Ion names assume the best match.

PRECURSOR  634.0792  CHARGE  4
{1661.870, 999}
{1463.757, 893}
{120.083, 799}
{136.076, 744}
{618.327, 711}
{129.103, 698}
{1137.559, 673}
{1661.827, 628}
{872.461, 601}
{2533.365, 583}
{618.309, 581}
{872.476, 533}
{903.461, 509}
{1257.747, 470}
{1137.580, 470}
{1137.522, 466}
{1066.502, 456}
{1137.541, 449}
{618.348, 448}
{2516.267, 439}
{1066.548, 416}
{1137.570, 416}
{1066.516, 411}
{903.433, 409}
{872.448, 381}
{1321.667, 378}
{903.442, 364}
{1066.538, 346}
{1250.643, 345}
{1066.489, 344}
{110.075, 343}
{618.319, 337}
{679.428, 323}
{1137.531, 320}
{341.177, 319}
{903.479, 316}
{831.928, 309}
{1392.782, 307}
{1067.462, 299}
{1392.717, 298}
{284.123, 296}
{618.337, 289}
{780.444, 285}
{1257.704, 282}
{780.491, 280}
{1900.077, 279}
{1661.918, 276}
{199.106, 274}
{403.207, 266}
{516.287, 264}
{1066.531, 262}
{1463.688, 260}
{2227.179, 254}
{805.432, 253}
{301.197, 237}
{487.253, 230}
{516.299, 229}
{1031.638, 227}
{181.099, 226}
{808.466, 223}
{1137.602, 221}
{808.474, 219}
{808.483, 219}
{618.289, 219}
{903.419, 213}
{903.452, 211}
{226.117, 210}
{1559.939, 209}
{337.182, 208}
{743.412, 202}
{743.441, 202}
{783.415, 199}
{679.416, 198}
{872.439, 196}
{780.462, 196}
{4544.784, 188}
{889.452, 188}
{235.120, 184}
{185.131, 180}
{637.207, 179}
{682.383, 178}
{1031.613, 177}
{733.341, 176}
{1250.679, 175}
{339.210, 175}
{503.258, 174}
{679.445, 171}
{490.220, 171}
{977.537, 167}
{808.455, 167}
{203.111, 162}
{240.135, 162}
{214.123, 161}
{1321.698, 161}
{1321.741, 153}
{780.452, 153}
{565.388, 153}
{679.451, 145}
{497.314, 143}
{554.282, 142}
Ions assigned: [(1661.870, "y16"), (1463.757, "y14"), (136.076, "Y immonium"), (1137.559, "y10"), (872.461, "b7"), (1066.516, "y9"), (1321.667, "y12"), (1250.643, "y11"), (618.319, "y5"), (679.428, "b6-64"), (1392.717, "y13"), (403.207, "b3"), (516.299, "b4"), (808.466, "b7-64"), (903.452, "y8"), (743.412, "b6"), (733.341, "y6"), (490.220, "y4")]
Candidate: VM[Oxidation]RIINEPTAAAIAYGLDKREGE (0.99)
Molecular formula: C109H181N31O36S | Precursor error: -5.1 ppm | Explained intensity: 24% | Cleavages seen: 14 of 22 | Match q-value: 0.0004 | Organism: Homo sapiens | Neutral mass: 2532.288 Da | Order not shown by the fragments: V1-R3, I5-N6, P8-T9, G16-L17, R20-E23

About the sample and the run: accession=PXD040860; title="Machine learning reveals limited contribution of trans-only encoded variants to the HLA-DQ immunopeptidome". Biological source: Homo sapiens. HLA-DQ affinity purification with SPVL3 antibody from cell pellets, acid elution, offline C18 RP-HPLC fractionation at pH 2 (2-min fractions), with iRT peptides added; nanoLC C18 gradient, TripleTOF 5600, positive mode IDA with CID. Conditions of this sample: run type: fraction series; strain: IHW09090; material: HLA-homozygous B lymphoblastoid cells; medium: RPMI with 15% fetal bovine serum and sodium pyruvate; extract: HLA-DQ-bound peptides (SPVL3 antibody affinity eluate); fraction: RP-HPLC fraction 23. No protease step here; the peptides were measured undigested. Instrument = TripleTOF 5600.